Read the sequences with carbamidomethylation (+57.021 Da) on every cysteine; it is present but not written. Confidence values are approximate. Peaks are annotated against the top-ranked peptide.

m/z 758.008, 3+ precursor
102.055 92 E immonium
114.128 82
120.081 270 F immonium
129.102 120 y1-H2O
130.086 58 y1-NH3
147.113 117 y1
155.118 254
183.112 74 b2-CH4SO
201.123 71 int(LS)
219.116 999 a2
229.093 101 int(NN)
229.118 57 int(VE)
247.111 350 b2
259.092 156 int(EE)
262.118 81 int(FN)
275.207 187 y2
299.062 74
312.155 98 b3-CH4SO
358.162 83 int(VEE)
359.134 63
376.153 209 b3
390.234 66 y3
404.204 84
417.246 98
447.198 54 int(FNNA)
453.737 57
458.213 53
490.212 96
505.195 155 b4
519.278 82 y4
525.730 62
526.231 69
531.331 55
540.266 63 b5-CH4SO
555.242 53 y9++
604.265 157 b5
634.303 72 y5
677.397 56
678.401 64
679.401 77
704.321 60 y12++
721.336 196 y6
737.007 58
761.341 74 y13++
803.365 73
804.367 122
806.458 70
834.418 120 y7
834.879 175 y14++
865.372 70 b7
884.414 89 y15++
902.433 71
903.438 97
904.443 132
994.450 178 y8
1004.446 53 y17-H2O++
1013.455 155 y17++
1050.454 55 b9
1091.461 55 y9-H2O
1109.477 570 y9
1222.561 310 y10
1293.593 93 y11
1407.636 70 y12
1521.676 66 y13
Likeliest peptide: M(+15.99)VEEVFNNAIDCLSDEDKK (firm, 99%)
Measured neutral mass: 2271.002 Da

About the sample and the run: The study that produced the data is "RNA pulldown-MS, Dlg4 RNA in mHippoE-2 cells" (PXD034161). Sampled organism(s): Mus musculus. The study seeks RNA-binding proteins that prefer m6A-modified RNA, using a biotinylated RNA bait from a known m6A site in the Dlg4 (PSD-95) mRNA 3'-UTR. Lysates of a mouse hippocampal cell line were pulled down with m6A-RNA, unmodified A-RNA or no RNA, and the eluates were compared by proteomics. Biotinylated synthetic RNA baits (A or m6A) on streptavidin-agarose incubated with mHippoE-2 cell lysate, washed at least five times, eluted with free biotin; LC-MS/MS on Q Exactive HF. Sample details: strain: mHippoE-2; material: hippocampal cell line lysate; extract: RNA pulldown, streptavidin-agarose, biotin elution. Proteins were subjected to digestion with trypsin. The data come from Q Exactive HF.